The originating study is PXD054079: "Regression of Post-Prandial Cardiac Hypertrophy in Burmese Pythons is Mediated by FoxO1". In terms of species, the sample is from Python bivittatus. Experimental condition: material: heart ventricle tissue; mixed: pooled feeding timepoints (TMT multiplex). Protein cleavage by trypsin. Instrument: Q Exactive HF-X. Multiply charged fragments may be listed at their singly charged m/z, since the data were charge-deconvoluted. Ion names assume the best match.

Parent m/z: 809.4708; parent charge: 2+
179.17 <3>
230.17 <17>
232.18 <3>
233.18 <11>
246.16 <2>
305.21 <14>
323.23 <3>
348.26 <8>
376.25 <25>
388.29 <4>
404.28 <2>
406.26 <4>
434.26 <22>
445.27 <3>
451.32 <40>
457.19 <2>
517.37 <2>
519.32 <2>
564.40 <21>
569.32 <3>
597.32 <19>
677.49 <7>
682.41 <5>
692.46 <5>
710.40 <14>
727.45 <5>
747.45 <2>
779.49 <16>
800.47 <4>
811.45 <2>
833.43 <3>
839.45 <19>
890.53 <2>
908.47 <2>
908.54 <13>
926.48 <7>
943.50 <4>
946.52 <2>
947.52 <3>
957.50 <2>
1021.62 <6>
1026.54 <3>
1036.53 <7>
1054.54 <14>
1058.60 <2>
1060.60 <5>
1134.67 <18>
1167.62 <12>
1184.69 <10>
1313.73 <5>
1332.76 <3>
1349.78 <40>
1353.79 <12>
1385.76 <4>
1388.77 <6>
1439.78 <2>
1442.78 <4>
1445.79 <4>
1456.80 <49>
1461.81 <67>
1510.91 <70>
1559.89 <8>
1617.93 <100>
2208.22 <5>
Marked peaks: 451.32 y_1, 564.40 y_2, 692.46 y_3, 779.49 y_4, 908.54 y_5, 1021.62 y_6, 1184.69 y_7, 434.26 b_1, 597.32 b_2, 710.40 b_3, 839.45 b_4, 926.48 b_5, 1054.54 b_6, 1167.62 b_7, 890.53 y_5-H2O, 908.47 b_5-H2O, 1036.53 b_6-H2O, 406.26 a_1, 569.32 a_2, 682.41 a_3, 811.45 a_4, 1026.54 a_6, 800.47 prec-H2O++, 1617.93 prec, 305.21 tag ion
Suggested sequence: (+304.21)-EYIESQLK(+304.21)
Est. probability: 99%
Mods: a TMTpro tag on the N-terminus and a TMTpro tag on K8 | Calculated mass: 1616.9271 Da | Bond coverage: 7 of 7 | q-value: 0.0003 | Source protein: Thioredoxin domain-containing protein 5 (TXNDC5, A0A9F2NA18) | Position in protein: 272-279 | Neutral mass: 1616.927 Da | Order not fixed by the main ion series: none